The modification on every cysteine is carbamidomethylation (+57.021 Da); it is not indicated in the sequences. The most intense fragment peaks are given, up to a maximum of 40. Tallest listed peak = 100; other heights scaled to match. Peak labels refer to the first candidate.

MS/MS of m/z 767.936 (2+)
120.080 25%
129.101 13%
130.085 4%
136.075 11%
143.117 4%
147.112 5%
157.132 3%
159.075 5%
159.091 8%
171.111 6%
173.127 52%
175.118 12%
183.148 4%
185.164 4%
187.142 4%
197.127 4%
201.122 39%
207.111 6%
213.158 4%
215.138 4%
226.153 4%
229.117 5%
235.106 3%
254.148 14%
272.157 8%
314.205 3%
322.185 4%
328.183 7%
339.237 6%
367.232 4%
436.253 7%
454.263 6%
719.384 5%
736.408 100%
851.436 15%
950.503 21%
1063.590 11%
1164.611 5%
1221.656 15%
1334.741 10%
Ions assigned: 175.118 is y1 +R; 322.185 is y2 +F; 736.408 is y6; 851.436 is y7 +D; 950.503 is y8 +V; 1063.590 is y9 +I; 1221.656 is y11 +GT; 1334.741 is y12 +L; 201.122 is b2 +TV; 314.205 is b3 +L; 719.384 is y6-NH3; 454.263 is b5-H2O; 173.127 is a2; 143.117 is LG-CO internal; 159.075 is GT internal; 171.111 is LG internal; 185.164 is VL-CO internal; 187.142 is TI-CO internal; 197.127 is TI-H2O internal; 213.158 is VL internal; 215.138 is TI internal; 254.148 is LGT-H2O internal; 272.157 is LGT internal; 328.183 is IVD internal; 120.080 is F immonium
Assignment: TVLGTIVDPFGLFR 0.99
Modifications: none
Molecular formula: C73H115N17O19
Calculated mass: 1533.8555 Da
Share of listed intensity explained: 82%
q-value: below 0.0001
Source protein: ABC1 atypical kinase-like domain-containing protein (PHATRDRAFT_50052, B7GCR8)
Residues: 752-765
Measured neutral mass: 1533.857 Da
Order not shown by the fragments: T1-V2, G4-T5, P9-L12

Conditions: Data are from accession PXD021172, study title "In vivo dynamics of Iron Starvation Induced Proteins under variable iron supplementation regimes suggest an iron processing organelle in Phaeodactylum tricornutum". Organism: Phaeodactylum tricornutum. Sample conditions: material: cells. The protease here was trypsin. Spectrometer: Q Exactive Plus.